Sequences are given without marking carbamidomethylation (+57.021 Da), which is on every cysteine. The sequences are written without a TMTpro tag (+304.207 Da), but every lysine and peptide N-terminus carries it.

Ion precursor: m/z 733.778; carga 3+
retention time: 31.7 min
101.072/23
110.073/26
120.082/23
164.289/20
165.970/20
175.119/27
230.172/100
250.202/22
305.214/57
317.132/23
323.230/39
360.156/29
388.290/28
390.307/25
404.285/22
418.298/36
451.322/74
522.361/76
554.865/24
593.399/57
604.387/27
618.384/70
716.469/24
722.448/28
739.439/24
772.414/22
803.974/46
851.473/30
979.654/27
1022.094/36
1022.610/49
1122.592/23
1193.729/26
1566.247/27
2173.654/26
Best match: LKEQQLEEAAK (confident, 99%)
Mods: only the fixed ones | Molecular formula: C79[13C]21H170N18[15N]6O29 | Monoisotopic mass: 2198.3092 Da | Matched intensity: 46% | Bond coverage: 8 of 10 | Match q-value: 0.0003 | Protein: Nuclear mitotic apparatus protein 1 (Numa1, E9Q7G0) | Location: 556-566 | Species: Mus musculus | Observed mass: 2198.312 Da | Stretches of unproven order: K2-E3
Peak labels: 522.361 is y2, 451.322 is y1, 618.384 is b5^2+, 593.399 is y3, 305.214 is whole tag, 803.974 is b8^2+, 418.298 is b1, 851.473 is y5, 722.448 is y4, 979.654 is b3, 390.307 is a1, 739.439 is b7^2+, 101.072 is Q immonium

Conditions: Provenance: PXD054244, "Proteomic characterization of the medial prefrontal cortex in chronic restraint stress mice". Taxon: Mus musculus. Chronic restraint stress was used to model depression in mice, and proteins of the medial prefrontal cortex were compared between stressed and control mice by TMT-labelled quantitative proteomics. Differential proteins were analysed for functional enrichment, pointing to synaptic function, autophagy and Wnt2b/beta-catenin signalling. Sample details: material: medial prefrontal cortex. Digestion enzyme: trypsin. The peptides were measured on Orbitrap Fusion Lumos.